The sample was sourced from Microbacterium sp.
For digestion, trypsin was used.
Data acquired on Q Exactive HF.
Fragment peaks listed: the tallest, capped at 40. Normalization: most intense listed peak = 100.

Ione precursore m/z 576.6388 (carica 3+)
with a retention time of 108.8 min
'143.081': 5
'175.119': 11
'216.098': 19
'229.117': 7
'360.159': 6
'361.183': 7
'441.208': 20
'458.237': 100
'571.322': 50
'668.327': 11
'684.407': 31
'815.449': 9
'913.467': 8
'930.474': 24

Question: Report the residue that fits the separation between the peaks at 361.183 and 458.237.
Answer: The spacing comes out at 97.054. That corresponds to proline (P), residue mass 97.053.

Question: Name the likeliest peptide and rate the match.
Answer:
- NTAGEVLIDMIIPGER: 99%

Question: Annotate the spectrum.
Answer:
ion	m/z
y(1)+	175.12
b(2)+	216.10
internal-EV	229.12
internal-IDM	360.16
y(3)+	361.18
y(4)-NH3+	441.21
y(4)+	458.24
y(5)+	571.32
b(7)-NH3+	668.33
y(6)+	684.41
y(7)+	815.45
b(9)+	913.47
y(8)+	930.47